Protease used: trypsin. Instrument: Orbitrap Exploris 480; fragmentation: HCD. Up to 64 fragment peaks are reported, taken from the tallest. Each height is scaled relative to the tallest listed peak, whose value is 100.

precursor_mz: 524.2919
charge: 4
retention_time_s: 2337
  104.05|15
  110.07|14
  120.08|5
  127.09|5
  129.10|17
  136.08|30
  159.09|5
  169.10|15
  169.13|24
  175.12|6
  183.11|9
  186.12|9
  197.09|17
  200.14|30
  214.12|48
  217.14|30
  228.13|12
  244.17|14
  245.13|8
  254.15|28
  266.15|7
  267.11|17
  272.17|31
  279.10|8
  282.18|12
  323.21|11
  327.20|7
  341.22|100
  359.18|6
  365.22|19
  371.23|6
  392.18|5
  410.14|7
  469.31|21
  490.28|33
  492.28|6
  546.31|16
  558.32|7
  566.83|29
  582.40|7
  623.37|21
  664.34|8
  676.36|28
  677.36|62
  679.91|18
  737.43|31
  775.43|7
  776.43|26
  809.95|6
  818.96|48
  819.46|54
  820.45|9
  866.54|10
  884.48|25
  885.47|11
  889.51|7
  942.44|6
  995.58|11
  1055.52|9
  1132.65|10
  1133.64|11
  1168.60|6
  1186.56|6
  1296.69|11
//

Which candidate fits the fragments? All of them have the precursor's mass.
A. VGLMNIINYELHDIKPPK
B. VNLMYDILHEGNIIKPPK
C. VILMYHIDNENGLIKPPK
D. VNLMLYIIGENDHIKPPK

Option B. Matched b and y ions: 5 for A, 16 for B, 7 for C and 9 for D.

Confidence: near certain
What each peak is:
104.05 imm. M
110.07 imm. H
129.10 y1-H2O
136.08 imm. Y
186.12 a2
197.09 b2-NH3
200.14 internal-NL-CO
214.12 b2
217.14 internal-LM-CO
228.13 internal-NL
244.17 y2
245.13 internal-LM
279.10 internal-YD
323.21 y3-H2O
327.20 b3
341.22 y3
359.18 internal-NLM
392.18 internal-YDI
410.14 internal-MYD
469.31 y4
546.31 y14^3
558.32 y10-NH3^2
566.83 y10^2
582.40 y5
623.37 y11^2
679.91 y12^2
737.43 y13^2
809.95 y14-H2O^2
818.96 y14^2
819.46 y14^2+i
866.54 y8
884.48 y15^2
995.58 y9
1132.65 y10